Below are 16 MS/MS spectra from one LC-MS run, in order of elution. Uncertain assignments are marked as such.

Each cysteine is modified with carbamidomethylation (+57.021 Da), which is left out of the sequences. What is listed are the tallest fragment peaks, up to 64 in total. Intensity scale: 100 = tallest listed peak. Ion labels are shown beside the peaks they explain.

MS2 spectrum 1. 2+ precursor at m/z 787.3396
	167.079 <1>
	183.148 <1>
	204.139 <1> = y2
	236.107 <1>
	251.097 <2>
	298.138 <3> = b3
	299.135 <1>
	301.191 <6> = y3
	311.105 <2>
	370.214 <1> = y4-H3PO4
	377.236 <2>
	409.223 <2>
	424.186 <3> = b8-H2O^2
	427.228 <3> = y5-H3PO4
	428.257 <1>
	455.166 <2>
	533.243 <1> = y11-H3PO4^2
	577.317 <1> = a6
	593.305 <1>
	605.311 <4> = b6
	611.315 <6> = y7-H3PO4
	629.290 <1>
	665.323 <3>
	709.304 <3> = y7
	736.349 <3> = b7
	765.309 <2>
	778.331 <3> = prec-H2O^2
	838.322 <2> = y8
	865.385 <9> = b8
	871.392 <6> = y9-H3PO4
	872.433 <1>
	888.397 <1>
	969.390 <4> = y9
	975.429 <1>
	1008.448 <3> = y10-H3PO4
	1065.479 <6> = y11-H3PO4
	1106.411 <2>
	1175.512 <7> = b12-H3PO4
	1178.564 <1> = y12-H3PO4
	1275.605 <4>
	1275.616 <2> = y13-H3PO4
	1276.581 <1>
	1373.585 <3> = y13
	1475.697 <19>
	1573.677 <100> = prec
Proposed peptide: [+42.0106]-SAPLGHMEPSGS[+79.9663]PGK, probability 0.95

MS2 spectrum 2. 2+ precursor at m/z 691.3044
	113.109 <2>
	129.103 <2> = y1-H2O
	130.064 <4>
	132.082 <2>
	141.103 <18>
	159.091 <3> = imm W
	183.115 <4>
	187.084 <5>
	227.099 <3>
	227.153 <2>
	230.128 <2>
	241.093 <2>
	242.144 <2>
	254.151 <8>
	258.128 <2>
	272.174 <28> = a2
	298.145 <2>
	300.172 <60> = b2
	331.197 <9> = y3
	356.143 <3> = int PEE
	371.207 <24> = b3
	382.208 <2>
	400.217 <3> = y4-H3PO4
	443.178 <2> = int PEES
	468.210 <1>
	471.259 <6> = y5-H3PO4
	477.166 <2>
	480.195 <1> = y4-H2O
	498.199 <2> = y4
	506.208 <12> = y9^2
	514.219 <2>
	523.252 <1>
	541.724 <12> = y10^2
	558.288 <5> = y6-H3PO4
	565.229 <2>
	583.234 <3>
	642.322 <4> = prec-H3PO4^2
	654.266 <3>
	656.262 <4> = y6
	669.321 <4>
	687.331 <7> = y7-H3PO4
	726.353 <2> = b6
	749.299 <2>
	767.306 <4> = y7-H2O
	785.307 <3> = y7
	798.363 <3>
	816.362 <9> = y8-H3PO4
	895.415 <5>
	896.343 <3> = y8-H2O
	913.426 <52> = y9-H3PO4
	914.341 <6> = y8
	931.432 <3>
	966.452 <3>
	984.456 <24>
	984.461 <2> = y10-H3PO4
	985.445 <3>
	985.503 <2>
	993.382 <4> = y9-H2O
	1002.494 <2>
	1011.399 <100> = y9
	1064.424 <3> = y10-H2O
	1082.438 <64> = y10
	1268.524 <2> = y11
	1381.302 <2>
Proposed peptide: LWAPEESAS[+79.9663]PSK, probability 0.98

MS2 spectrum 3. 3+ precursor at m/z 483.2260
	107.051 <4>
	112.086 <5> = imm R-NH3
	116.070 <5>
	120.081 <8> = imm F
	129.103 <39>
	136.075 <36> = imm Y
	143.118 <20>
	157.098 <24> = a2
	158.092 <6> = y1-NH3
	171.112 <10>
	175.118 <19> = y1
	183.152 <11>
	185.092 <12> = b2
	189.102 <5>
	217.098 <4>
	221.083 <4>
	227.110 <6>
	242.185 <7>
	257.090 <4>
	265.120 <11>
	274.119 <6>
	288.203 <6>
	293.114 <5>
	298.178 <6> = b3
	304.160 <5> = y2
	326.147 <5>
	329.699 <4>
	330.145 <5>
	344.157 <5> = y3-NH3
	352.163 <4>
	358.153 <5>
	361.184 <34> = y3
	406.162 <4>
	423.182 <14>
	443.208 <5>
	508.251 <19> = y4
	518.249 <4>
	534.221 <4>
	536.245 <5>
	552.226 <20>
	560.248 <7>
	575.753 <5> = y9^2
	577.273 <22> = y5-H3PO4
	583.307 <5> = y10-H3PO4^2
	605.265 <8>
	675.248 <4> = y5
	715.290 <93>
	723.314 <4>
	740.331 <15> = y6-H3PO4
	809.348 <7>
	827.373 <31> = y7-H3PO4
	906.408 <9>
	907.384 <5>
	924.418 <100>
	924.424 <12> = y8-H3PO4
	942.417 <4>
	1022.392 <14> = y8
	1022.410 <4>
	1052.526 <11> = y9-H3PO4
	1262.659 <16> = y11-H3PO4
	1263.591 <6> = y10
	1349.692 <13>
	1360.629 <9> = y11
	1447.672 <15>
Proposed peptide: SPIKPSYS[+79.9663]FGER, probability 0.99

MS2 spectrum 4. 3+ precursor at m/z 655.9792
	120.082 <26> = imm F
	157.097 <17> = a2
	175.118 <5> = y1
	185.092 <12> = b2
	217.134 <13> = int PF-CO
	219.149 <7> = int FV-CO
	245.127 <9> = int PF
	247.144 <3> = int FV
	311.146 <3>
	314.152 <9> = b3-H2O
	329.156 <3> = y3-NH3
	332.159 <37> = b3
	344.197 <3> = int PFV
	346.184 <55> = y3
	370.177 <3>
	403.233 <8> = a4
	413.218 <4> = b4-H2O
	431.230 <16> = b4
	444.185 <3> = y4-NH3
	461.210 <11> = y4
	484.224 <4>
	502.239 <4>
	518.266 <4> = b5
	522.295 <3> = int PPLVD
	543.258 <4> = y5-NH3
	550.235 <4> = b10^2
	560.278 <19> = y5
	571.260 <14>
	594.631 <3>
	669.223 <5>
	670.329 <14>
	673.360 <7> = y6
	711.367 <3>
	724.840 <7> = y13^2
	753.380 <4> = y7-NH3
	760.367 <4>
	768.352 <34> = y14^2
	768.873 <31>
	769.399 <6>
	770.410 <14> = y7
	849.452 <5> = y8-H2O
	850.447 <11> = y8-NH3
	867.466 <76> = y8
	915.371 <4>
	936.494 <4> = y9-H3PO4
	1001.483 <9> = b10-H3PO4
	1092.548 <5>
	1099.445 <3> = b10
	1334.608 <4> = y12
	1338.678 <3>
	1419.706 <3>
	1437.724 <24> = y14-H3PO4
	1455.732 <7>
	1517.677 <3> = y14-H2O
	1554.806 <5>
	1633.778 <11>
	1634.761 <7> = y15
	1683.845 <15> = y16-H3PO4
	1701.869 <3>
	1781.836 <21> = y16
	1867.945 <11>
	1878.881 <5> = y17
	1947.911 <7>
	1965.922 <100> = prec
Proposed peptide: SPFVSNGSRS[+79.9663]PPLVDGNR, probability 0.75; alternatively SPFVSNGS[+79.9663]RSPPLVDGNR, probability 0.25
The site of the modification is ambiguous.

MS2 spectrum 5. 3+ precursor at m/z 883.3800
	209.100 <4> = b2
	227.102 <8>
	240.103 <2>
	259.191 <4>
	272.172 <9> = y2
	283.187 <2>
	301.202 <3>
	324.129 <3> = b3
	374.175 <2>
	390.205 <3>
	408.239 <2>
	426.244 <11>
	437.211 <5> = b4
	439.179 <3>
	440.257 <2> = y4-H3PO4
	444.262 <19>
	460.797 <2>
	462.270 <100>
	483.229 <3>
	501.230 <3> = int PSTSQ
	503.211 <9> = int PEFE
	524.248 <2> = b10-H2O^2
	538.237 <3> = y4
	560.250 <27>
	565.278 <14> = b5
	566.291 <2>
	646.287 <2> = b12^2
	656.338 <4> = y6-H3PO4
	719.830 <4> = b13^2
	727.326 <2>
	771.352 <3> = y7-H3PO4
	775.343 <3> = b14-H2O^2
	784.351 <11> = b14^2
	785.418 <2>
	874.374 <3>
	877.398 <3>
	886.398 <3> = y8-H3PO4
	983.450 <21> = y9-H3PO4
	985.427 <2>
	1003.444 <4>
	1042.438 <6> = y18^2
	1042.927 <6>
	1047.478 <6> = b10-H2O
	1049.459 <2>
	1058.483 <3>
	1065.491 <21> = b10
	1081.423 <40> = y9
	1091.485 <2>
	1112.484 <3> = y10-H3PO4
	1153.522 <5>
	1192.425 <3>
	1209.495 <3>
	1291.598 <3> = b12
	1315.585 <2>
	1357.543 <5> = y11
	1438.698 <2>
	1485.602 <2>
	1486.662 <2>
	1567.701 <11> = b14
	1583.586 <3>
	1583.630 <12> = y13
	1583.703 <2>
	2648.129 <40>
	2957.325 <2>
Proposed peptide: AHDLQPSTSQPEFEPDDSEVS[+79.9663]PR, probability 0.99

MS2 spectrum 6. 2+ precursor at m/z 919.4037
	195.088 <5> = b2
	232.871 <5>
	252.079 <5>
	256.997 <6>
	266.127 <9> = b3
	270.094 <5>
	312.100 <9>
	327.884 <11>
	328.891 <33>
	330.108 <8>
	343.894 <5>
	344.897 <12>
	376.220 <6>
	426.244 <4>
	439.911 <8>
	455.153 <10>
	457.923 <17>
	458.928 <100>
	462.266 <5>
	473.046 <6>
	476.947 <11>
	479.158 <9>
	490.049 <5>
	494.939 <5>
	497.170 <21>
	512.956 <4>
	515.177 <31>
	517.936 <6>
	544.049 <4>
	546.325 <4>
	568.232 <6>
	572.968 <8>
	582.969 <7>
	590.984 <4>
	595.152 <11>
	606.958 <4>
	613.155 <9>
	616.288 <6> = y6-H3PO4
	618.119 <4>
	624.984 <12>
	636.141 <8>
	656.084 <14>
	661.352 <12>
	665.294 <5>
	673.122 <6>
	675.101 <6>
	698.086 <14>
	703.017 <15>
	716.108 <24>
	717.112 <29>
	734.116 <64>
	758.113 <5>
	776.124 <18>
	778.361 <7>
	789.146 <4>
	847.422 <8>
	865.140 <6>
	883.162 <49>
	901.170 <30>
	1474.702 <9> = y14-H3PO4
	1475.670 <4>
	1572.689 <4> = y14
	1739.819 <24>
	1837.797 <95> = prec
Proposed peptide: GHAPLFEDGTVGS[+79.9663]EDVK, probability 0.45; alternatively GHAPLFEDGT[+79.9663]VGSEDVK, probability 0.15; alternatively something else, probability 0.40
The site of the modification is ambiguous.

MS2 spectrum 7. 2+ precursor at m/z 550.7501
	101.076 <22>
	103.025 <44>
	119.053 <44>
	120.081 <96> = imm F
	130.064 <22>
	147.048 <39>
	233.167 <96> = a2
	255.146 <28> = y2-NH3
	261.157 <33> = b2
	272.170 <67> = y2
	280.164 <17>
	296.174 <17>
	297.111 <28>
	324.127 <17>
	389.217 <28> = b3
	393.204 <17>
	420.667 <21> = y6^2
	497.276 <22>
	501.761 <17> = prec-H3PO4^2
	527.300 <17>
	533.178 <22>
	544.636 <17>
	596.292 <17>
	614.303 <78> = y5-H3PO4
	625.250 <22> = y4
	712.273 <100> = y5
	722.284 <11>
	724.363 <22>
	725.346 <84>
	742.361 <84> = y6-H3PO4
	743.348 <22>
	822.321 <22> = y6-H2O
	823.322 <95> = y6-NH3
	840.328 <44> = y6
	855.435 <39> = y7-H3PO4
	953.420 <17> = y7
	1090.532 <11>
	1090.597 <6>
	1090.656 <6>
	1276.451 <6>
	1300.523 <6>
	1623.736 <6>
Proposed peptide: FLQSWS[+79.9663]PR, probability 0.98

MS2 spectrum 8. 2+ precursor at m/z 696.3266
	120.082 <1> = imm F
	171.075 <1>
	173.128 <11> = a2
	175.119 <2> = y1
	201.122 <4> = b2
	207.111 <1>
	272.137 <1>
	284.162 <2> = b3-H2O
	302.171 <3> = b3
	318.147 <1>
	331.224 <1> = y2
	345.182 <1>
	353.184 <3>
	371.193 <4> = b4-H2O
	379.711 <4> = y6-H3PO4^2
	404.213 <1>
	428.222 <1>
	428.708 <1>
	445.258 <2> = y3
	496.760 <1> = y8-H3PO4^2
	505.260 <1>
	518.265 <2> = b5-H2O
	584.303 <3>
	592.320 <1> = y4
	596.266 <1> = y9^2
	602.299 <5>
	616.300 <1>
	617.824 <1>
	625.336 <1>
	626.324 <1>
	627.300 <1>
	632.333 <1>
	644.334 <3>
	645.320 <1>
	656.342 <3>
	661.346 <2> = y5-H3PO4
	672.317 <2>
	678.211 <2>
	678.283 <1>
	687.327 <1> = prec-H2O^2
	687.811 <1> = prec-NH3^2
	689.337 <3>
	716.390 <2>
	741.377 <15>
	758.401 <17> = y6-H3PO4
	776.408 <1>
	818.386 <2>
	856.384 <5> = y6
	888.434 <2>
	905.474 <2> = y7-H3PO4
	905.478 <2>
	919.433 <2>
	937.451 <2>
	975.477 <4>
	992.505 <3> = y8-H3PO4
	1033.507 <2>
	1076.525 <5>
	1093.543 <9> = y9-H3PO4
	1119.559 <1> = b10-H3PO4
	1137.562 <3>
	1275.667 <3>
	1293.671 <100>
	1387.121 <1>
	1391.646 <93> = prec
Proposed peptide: SITSFPS[+79.9663]FNRR, probability 0.99

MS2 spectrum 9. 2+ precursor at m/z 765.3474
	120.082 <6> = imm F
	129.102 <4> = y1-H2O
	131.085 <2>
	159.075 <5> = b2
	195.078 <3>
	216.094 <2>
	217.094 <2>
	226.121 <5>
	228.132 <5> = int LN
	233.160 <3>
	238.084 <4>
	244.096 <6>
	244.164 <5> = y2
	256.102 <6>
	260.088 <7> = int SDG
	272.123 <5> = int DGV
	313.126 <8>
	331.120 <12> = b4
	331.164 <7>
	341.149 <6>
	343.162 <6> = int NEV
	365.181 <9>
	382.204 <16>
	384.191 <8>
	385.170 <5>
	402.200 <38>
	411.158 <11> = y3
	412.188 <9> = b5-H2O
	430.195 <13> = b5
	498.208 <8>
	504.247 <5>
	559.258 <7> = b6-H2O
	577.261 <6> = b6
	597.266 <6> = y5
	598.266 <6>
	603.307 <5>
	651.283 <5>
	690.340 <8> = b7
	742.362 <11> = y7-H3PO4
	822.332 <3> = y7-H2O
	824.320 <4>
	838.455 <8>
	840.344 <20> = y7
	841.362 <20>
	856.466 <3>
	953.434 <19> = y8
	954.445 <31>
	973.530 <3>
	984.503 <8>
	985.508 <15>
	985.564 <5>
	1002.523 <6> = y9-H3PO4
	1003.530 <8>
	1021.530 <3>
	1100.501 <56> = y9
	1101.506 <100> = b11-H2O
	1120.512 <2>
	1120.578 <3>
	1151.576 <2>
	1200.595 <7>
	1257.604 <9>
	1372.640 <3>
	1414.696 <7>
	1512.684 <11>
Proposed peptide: ASDGVFLNEVSS[+79.9663]PK, probability 0.95

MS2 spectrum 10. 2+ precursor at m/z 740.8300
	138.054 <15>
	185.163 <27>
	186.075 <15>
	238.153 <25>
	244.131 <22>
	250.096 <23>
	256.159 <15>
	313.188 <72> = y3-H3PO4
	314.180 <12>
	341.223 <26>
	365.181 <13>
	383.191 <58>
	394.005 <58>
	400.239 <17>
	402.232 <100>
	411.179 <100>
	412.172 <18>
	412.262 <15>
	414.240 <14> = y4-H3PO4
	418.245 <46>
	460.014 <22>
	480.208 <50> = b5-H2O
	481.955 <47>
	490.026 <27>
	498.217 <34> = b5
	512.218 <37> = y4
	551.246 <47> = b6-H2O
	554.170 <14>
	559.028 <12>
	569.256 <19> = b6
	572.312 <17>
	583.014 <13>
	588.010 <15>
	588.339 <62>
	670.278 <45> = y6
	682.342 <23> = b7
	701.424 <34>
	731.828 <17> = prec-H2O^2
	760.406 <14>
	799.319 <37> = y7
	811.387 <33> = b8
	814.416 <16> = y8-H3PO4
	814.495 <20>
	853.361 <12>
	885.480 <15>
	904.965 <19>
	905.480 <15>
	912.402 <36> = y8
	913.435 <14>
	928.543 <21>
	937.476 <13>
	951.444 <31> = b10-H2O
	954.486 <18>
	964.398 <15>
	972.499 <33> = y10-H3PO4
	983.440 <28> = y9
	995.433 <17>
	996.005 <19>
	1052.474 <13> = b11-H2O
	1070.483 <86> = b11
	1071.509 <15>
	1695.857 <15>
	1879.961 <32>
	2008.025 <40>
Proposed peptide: [-17.0265]-QADISALESATPS[+79.9663]K, probability 0.95
Likely interfering peptide: LVQALCQEHNVNLISVPSAK/3 at m/z 740.73, with 402.232 is y4, 814.495 is y8, 928.543 is y9, 1879.961 is y17, 2008.025 is y18

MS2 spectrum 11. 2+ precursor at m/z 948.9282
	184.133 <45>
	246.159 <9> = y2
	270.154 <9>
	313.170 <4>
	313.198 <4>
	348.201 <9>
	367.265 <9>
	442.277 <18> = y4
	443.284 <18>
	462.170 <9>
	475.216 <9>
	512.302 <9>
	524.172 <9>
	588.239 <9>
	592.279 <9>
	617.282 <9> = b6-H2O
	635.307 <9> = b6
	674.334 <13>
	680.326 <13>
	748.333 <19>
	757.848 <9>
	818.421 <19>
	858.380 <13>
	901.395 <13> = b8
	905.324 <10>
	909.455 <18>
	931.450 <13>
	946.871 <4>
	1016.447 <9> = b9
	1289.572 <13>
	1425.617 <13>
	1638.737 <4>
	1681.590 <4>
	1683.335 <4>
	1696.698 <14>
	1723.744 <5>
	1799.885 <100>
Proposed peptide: ASLYEAEHDGSKS[+79.9663]PVAR, probability 0.70; alternatively ASLYEAEHDGS[+79.9663]KSPVAR, probability 0.20
The site of the modification is ambiguous.

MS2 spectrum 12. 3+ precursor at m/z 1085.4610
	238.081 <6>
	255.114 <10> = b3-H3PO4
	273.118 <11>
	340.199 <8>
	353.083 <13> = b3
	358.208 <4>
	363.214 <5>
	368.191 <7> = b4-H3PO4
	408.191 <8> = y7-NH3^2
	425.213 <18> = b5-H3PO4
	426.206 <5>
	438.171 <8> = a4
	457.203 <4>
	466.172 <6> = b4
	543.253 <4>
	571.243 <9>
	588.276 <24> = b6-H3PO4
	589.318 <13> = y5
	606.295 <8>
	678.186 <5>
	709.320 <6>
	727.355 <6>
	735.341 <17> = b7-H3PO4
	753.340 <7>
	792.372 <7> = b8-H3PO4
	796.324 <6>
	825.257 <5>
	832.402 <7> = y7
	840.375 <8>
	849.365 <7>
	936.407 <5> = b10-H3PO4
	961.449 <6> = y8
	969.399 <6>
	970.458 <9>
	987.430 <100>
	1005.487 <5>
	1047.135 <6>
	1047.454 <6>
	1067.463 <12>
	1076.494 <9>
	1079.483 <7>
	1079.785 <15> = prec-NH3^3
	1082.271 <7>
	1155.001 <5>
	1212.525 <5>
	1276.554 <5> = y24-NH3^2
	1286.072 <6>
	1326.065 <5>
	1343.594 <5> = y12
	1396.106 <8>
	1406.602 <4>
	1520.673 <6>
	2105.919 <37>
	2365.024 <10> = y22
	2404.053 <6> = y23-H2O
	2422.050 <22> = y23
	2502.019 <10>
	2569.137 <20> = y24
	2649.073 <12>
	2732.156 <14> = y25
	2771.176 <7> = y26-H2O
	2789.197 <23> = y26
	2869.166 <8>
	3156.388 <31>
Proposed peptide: S[+79.9663]QGLGYFGGSNPFEAATM[+15.9949]GSTHEQDEEALK, probability 0.90

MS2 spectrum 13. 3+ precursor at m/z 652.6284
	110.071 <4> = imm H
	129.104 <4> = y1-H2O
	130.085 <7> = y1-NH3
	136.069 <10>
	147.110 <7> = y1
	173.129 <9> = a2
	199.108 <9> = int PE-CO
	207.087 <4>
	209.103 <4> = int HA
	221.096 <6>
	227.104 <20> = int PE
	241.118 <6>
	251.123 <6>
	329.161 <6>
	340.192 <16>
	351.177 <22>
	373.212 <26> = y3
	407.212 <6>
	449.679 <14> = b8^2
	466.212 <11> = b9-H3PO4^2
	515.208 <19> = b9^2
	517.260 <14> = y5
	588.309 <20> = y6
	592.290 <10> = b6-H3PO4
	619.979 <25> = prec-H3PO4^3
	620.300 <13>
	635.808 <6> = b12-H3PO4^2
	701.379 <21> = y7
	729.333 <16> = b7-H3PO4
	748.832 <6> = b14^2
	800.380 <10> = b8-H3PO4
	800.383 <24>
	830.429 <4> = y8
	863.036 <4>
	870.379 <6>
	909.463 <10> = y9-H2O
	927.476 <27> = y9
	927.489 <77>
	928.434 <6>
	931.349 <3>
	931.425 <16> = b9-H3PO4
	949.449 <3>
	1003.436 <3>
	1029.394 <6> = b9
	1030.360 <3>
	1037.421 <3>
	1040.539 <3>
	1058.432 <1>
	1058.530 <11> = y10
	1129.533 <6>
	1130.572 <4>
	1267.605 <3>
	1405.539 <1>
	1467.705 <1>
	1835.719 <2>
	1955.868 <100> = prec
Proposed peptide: TVS[+79.9663]HGQHAMPELAGSPEK, probability 0.60; alternatively T[+79.9663]VSHGQHAMPELAGSPEK, probability 0.40
The site of the modification is ambiguous.

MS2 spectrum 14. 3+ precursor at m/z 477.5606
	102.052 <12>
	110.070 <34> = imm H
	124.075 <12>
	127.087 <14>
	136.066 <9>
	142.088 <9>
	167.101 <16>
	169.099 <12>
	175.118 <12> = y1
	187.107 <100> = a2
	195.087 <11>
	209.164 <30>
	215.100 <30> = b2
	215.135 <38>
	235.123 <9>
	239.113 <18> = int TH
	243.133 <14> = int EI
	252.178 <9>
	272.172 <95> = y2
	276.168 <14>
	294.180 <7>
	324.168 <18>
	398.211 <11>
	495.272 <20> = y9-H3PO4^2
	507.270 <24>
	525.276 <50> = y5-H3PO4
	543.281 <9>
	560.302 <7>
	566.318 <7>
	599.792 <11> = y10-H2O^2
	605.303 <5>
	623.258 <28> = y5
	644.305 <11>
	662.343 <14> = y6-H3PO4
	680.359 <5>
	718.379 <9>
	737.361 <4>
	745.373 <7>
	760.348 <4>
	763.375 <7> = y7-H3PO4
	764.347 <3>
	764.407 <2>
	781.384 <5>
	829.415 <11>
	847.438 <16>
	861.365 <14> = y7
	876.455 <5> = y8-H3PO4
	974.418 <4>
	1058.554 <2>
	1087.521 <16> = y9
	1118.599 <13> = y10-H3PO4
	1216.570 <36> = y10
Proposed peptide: DVEIITHPSS[+79.9663]PR, probability 0.85; alternatively DVEIITHPS[+79.9663]SPR, probability 0.10
The site of the modification is ambiguous.

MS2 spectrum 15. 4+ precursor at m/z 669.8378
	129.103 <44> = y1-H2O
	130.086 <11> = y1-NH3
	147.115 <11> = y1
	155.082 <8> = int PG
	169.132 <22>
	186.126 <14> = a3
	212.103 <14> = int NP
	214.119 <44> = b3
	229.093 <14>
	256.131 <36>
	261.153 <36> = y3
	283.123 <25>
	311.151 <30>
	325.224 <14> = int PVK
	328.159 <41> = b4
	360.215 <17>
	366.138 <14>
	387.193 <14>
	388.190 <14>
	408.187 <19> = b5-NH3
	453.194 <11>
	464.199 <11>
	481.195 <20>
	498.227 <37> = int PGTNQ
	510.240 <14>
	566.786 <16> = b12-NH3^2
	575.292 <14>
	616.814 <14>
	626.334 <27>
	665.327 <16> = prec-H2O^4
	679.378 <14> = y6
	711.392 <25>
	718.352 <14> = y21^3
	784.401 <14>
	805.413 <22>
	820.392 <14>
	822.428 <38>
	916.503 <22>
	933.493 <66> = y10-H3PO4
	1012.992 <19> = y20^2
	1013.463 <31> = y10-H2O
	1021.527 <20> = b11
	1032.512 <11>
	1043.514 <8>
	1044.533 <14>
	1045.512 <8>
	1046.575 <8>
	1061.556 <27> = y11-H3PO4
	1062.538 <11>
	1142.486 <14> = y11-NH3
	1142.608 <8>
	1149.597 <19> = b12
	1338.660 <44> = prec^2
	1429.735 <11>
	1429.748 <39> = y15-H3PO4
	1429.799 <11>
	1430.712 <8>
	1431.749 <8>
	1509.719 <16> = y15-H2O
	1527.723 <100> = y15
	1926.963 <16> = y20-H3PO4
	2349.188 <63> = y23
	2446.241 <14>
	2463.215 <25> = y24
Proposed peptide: GGVNPVKPGTNQPGTLQGGGT[+79.9663]RYVGGK, probability 0.85; alternatively something else, probability 0.15

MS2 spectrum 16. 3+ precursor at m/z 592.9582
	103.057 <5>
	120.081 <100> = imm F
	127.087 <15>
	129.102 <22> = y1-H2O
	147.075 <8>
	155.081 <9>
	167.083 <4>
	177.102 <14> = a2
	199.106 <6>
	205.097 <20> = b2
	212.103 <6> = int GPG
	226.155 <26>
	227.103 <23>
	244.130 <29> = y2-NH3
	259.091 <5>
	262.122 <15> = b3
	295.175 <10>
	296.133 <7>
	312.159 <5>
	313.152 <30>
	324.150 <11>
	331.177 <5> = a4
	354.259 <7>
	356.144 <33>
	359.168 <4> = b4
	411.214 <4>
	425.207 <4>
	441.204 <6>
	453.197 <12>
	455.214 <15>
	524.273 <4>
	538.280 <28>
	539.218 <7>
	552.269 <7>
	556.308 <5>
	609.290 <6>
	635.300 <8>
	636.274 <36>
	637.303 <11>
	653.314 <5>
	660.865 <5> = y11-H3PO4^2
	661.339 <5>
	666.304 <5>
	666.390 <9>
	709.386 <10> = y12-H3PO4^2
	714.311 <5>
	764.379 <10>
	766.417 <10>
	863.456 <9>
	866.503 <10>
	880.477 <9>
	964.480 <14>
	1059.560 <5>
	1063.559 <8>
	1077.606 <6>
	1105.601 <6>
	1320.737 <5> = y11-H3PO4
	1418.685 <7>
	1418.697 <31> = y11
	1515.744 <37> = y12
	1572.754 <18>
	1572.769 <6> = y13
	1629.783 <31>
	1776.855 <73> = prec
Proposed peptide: GFGPGSRIIIT[+79.9663]T[+79.9663]RNK, probability 0.35; alternatively GFGPGS[+79.9663]RIIIT[+79.9663]TRNK, probability 0.15; alternatively GFGPGS[+79.9663]RIIITT[+79.9663]RNK, probability 0.10; alternatively something else, probability 0.40
The site of the modification is ambiguous.

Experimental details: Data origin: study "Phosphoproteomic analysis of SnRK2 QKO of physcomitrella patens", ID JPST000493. Recorded for this sample: organism: Physcomitrella patens. The proteins underwent trypsin digestion. Tandem mass spectra were obtained on TripleTOF 5600.